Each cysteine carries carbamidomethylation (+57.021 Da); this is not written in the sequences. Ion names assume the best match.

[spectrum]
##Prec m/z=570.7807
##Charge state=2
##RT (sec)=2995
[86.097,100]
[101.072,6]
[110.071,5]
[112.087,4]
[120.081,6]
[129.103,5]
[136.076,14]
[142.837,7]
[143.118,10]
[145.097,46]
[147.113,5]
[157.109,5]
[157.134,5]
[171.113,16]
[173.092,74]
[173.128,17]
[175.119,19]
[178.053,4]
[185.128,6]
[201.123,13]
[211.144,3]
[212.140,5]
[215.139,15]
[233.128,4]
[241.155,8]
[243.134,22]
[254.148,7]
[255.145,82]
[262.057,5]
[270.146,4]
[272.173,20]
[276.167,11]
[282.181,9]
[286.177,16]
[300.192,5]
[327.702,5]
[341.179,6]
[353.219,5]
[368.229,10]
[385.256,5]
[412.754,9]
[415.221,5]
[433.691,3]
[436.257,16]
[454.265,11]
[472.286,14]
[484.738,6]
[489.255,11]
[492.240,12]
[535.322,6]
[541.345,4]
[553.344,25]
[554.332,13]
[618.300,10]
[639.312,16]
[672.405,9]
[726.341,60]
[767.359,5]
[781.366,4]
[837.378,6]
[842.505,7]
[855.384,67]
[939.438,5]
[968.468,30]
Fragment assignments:
y1	175.12
y2	276.17
y4	492.24
y5	639.31
y6	726.34
y7	855.38
y8	968.47
y8^2	484.74
b2	173.09
b3	286.18
b4	415.22
y1-H2O	157.11
y7-H2O	837.38
a2	145.10
int. AI-CO	157.13
int. AI	185.13
int. IE-CO	215.14
int. IE	243.13
L/I immonium	86.10
R-NH3 immonium	112.09
F immonium	120.08
Assignment: TAIESFSETR (very strong)
Mods: none
Molecular formula: C48H77N13O19
Monoisotopic mass: 1139.5459 Da
Precursor error: +0.9 ppm
Matched intensity: 55%
Bonds covered: 7 of 9
Protein: Pyruvate kinase (WBGene00108891, A0A2A6BV53)
Protein positions: 986-995
Species: Pristionchus pacificus

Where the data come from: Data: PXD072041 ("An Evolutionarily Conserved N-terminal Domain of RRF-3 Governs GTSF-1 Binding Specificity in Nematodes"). The study's record names Caenorhabditis briggsae and Pristionchus pacificus. The sample: material: whole animals (gravid adults); genotype: wild type; treatment: IgG control (rabbit IgG); time: adult; extract: immunoprecipitation. Cleavage enzyme: trypsin. Acquisition details: instrument Q Exactive Plus, fragmentation HCD.